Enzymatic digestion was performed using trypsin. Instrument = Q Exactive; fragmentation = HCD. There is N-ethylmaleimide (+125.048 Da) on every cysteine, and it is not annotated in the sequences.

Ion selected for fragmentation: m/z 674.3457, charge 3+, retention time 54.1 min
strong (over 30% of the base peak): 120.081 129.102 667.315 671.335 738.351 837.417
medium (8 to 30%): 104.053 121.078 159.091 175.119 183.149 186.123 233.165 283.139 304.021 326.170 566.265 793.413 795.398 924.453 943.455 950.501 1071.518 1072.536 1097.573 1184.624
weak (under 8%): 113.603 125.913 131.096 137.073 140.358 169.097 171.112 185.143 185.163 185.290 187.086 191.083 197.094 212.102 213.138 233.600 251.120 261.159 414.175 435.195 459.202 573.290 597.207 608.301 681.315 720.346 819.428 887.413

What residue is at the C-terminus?
R, arginine.

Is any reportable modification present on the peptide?
Modifications to report: none.

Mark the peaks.
175.119 [y(1)+ +R], 566.265 [y(4)+ +NNY], 667.315 [y(5)+ +T], 738.351 [y(6)+ +A], 837.417 [y(7)+ +V], 950.501 [y(8)+ +L], 1097.573 [y(9)+ +F], 186.123 [b(2)+ +GK], 793.413 [b(8)+], 924.453 [b(9)+ +M], 1071.518 [b(10)+ +F], 1184.624 [b(11)+ +L], 435.195 [y(3)-NH3+], 720.346 [y(6)-H2O+], 169.097 [b(2)-NH3+], 171.112 [int VA], 212.102 [int PN], 233.165 [int FL-CO], 261.159 [int FL], 283.139 [int PNA], 326.170 [int PID], 608.301 [int PIDPNA], 104.053 [Imm-M], 120.081 [Imm-F]

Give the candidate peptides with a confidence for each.
GKPIDPNAMFLVATNNYR
Confidence: 0.99

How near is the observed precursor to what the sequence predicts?
Referenced to the computed m/z of 674.3473, the error is -2.4 ppm.

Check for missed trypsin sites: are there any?
No missed sites.

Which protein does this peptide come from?
2',3'-cyclic-nucleotide 2'-phosphodiesterase/3'-nucleotidase (cpdB, P08331), residues 528 to 545.

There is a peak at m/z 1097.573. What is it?
Ion: y(9)+. m/z: 1097.573. Corresponds to the last 9 residues (FLVATNNYR), charge 1+.